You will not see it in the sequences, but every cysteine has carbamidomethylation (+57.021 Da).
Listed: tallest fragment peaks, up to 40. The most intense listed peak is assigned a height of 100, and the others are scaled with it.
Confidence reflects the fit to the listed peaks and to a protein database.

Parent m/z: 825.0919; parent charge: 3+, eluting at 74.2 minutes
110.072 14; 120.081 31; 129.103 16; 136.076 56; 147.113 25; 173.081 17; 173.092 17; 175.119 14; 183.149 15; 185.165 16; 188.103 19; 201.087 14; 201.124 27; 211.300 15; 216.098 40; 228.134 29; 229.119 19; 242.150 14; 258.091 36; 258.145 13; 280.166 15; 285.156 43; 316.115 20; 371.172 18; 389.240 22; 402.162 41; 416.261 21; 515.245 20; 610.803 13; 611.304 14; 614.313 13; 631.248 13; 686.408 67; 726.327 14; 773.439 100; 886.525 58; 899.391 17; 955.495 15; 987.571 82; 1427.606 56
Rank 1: NTGEIVELAGCDNLTISPSLLEK (0.90)
Modifications: only the fixed ones; Chemical formula: C105H177N27O39S; Theoretical neutral mass: 2472.2418 Da; Precursor error: +4.9 ppm; Matched intensity: 56%; Protein match: Transaldolase (LOC116300238, A0A6P8IA19)
Peak assignments: y1-H2O = 129.10; y1 = 147.11; a2 = 188.10; internal-IS = 201.12; b2 = 216.10; internal-NL = 228.13; internal-VE = 229.12; internal-LAG = 242.15; y2-H2O = 258.15; y3 = 389.24; b4 = 402.16; b5 = 515.25; b6 = 614.31; y6 = 686.41; b7-NH3 = 726.33; y7 = 773.44; y8 = 886.53; y9 = 987.57

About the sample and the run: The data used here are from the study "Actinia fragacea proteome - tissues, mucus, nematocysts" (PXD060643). Organism(s): Actinia fragacea. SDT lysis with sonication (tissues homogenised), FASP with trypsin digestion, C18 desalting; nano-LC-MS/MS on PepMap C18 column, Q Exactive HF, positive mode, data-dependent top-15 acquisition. The sample: extract: SDT buffer protein extract, trypsin digest. Protein digestion was performed with trypsin. Fragmentation: HCD; instrument: Q Exactive HF.